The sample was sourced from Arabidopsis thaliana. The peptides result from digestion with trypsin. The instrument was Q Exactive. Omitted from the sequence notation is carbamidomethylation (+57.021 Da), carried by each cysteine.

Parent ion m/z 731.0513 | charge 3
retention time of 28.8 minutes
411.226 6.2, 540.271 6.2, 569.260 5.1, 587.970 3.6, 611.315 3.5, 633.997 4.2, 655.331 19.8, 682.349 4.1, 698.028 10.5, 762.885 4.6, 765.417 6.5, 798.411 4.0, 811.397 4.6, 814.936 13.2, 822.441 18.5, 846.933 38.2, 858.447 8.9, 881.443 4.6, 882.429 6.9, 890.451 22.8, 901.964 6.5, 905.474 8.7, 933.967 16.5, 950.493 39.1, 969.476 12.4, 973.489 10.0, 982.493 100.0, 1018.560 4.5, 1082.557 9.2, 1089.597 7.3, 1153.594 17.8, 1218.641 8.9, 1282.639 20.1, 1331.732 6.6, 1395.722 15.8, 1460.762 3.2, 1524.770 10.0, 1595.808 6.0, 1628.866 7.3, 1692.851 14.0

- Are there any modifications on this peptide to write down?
  Yes. Modification list: oxidation on M13.

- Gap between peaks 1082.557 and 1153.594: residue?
  The spacing comes out at 71.037. That corresponds to alanine (A), residue mass 71.037.

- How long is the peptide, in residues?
  A total of 20 residues.

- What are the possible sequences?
  VKPSSPAELEALM(ox)GPKEYTK, probability 98%

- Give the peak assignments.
  411.23 = y3; 540.27 = y4; 765.42 = y6; 822.44 = y7; 969.48 = y8; 1082.56 = y9; 1153.59 = y10; 1282.64 = y11; 1395.72 = y12; 1524.77 = y13; 762.89 = y13++; 1595.81 = y14; 798.41 = y14++; 1692.85 = y15; 846.93 = y15++; 890.45 = y16++; 933.97 = y17++; 982.49 = y18++; 655.33 = y18+++; 698.03 = y19+++; 905.47 = y8-CH4SO; 1018.56 = y9-CH4SO; 1089.60 = y10-CH4SO; 1218.64 = y11-CH4SO; 1331.73 = y12-CH4SO; 1460.76 = y13-CH4SO; 1628.87 = y15-CH4SO; 814.94 = y15-CH4SO++; 858.45 = y16-CH4SO++; 881.44 = y16-H2O++; 901.96 = y17-CH4SO++; 950.49 = y18-CH4SO++; 973.49 = y18-H2O++; 569.26 = internal PSSPAE